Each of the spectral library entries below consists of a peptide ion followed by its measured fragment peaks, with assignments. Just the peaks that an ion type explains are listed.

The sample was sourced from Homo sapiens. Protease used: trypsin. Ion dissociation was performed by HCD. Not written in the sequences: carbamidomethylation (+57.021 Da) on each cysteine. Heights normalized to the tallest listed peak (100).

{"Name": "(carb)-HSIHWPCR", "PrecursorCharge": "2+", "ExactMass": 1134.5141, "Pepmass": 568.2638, "peakList": {"153.077": [22, "a1"], "175.119": [42, "y1"], "181.072": [19, "b1"], "250.094": [13, "b2-18"], "268.104": [14, "b2"], "296.151": [12, "internal HW-28"], "320.172": [11, "internal SIH-18"], "324.145": [16, "internal HW"], "338.182": [22, "internal SIH"], "378.174": [20, "y5^2+"], "415.175": [27, "y3-17"], "432.202": [80, "y3"], "478.234": [10, "y7^2+"], "601.255": [12, "y4-17"], "618.282": [86, "y4"], "755.341": [100, "y5"], "868.425": [34, "y6"], "955.457": [74, "y7"]}}
How sure: confident

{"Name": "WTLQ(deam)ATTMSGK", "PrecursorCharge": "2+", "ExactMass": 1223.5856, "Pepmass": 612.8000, "peakList": {"129.102": [17, "y1-18"], "130.086": [9, "y1-17"], "147.113": [17, "y1"], "159.091": [100, "Imm-W"], "204.134": [16, "y2"], "215.139": [11, "internal TL"], "260.139": [26, "a2"], "270.123": [37, "b2-18"], "288.134": [36, "b2"], "291.166": [38, "y3"], "383.207": [17, "b3-18"], "422.206": [25, "y4"], "523.253": [27, "y5"], "624.300": [37, "y6"], "695.338": [71, "y7"], "806.372": [20, "y8-18"], "824.382": [53, "y8"], "937.467": [79, "y9"], "1038.515": [35, "y10"]}}
How sure: confident